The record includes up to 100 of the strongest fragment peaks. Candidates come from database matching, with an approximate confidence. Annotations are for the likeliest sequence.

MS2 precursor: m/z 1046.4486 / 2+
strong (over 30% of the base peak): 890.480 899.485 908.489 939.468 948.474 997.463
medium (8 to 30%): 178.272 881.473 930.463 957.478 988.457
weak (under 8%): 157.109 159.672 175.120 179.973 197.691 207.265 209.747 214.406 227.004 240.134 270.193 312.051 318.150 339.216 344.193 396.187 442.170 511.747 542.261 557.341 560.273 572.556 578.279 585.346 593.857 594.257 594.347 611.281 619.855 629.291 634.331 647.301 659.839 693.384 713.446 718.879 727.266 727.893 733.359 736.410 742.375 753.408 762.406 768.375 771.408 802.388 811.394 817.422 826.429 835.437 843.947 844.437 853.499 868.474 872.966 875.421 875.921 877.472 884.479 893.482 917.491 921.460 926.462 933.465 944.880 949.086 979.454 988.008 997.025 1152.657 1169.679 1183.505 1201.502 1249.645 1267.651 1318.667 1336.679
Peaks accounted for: no assignments
Rank 1: no confident match
Precursor neutral mass: 2090.883 Da

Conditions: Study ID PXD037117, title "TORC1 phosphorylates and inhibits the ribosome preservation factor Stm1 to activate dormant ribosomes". Species listed for the study: Saccharomyces cerevisiae and Homo sapiens. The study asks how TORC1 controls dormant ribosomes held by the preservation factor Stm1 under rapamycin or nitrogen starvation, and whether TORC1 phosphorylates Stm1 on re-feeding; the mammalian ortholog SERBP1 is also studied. Experimental condition: extract: phosphopeptides (Fe(III)-IMAC enrichment). These spectra were measured on Orbitrap Fusion Lumos.